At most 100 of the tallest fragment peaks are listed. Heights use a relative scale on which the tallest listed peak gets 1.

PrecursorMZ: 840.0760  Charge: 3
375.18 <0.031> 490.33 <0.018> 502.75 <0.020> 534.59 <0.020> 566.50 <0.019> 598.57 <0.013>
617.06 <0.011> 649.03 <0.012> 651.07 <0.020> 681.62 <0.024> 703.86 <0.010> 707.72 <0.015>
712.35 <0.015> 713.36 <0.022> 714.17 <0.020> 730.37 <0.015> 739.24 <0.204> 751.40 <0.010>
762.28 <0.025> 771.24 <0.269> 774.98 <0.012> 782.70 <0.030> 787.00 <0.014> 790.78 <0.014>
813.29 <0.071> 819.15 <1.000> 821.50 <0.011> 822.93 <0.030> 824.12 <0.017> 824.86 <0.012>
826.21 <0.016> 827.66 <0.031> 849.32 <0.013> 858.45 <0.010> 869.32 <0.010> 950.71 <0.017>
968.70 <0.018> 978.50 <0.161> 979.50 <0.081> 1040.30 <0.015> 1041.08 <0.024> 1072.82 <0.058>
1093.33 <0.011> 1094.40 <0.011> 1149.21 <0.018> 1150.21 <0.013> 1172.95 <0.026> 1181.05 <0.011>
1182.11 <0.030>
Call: [+229.1629]-FK[+229.1629]M[+15.9949]GEQTEDPVYEDAER [confident]
Backbone bonds with an ion: 5 of 16
From protein: Reduced viability upon starvation protein 167 (RVS167, P39743)
Location: 21-37
Neutral mass: 2517.206 Da
Order not shown by the fragments: F1-E5, Q6-E8, P10-D14, A15-E16
Assignments:
y3: 375.18
b5^2: 534.59
b8^2: 713.36
b9^2: 771.24
y14^2 or b10^2: 819.15
y8: 978.50
y8 13C: 979.50
b14^2: 1072.82
b16^2: 1172.95

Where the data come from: Derived from Saccharomyces cerevisiae. Yeast proteome changes during the heat shock response were quantified with TMT 2-plex labelling to assess the precision of peptide-level quantitation using multinotch MS3. Each labelled mix combines two conditions, was fractionated by basic-pH reversed-phase chromatography, and was analysed as a series of fractions; three such experiments were run. Recorded for this sample: run type: fraction series; method: TMT 2-plex, multinotch SPS-MS3, Orbitrap Fusion; fraction: super-fraction 11. Fragment m/z values are accurate only to about 0.5.